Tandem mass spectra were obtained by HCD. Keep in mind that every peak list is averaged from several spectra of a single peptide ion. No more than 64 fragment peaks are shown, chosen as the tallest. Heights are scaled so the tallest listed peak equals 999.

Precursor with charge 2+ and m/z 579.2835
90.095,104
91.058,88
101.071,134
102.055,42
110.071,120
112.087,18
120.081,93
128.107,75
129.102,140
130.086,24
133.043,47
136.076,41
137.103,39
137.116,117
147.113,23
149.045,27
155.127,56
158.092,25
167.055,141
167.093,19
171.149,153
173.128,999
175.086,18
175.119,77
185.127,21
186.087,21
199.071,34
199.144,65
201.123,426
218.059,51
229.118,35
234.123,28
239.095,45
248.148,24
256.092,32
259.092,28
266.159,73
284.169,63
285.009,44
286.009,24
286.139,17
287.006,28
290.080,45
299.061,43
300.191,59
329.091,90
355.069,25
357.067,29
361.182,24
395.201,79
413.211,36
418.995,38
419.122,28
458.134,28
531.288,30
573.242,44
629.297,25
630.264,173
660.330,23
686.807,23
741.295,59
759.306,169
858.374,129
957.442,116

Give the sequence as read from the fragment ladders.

The 2+ precursor ion, m/z 579.2835, has neutral mass 1156.552 Da.

The y series is read from the C-terminus and starts from water plus a proton (19.018):
y1 155.127: +136.109 = K(+8.01)
y2 284.169: +129.042 = E
y3 413.211: +129.042 = E
y(n) 573.242: +160.031 = possibly C + G
y(n) 630.264: +57.022 = G
y(n) 759.306: +129.042 = E
y(n) 858.374: +99.068 = V
y(n) 957.442: +99.068 = V
Gap between the last y ion and the whole peptide (MH+): 200.12 = possibly L/I + S, or T + V

We read the b series from the N-terminus, starting from a proton (1.007):
b2 201.123: +200.116 = possibly L/I + S, or T + V
b3 300.191: +99.068 = V

What the steps support is (200.116 Da)VVEG(160.031 Da)EEK(+8.01); they leave the rest open.

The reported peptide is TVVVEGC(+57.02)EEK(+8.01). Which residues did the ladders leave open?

TV accounts for the 200.116 gap (calc. 200.116).
C(+57.02) accounts for the 160.031 gap (calc. 160.031).
Whole peptide: calculated 1156.553 Da, measured 1156.552.

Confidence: 0.99
Interpreted peaks:
  173.128 a2
  201.123 b2
  630.264 y5
  759.306 y6
  171.149 VV-CO internal
  858.374 y7
  137.116 y1-H2O
  957.442 y8
  395.201 y3-H2O
  266.159 y2-H2O
  199.144 VV internal
  284.169 y2
  300.191 b3
  741.295 y6-H2O
  155.127 y1
  218.059 GC(+57.02) internal
  133.043 C(cam) immonium
  290.080 C(+57.02)E internal
  573.242 y4
  102.055 E immonium
  413.211 y3
  229.118 VE internal
  419.122 C(+57.02)EE internal
  259.092 EE internal
  286.139 VEG internal